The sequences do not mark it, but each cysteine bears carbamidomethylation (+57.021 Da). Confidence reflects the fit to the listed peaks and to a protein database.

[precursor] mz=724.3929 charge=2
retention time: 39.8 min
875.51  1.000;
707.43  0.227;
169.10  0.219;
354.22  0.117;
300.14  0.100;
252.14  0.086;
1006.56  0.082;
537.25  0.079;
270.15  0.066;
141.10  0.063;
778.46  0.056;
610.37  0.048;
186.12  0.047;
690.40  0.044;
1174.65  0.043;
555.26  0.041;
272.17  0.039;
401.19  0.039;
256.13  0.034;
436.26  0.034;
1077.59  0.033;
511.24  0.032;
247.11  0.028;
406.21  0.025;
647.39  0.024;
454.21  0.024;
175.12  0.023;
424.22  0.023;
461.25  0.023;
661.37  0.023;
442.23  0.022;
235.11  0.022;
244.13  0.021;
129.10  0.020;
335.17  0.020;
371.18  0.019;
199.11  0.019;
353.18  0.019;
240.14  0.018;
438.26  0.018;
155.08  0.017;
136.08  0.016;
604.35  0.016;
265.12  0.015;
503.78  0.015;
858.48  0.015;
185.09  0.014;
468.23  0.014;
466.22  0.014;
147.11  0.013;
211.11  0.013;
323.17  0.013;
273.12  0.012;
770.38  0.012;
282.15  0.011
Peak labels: 175.12 -> y1 +R, 272.17 -> y2 +P, 610.37 -> y5 +PLQ, 707.43 -> y6 +P, 778.46 -> y7 +A, 875.51 -> y8 +P, 438.26 -> y8++, 1006.56 -> y9 +M, 503.78 -> y9++, 1077.59 -> y10 +A, 1174.65 -> y11 +P, 442.23 -> b5, 690.40 -> y6-NH3, 858.48 -> y8-NH3, 155.08 -> b2-H2O, 256.13 -> b3-H2O, 353.18 -> b4-H2O, 424.22 -> b5-H2O, 555.26 -> b6-H2O, 141.10 -> internal PA-CO, 169.10 -> internal PA, 199.11 -> internal TP, 252.14 -> internal TPA-H2O, 270.15 -> internal TPA, 300.14 -> internal PAM, 371.18 -> internal AMPA, 401.19 -> internal TPAM, 436.26 -> internal PPLQ, 604.35 -> internal PAPPLQ
Leading candidate: ATTPAMPAPPLQPR (high)
Mass error: +4.1 ppm | Explained intensity: 79% | Bonds covered: 9 of 13 | Source protein: Muscarinic acetylcholine receptor M4 (CHRM4, P08173) | Location: 318-331 | Taxon: Homo sapiens | Residues whose order the peaks leave open: A1-T3, P10-Q12

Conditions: Material from Homo sapiens was analysed. Peptides were fragmented with HCD.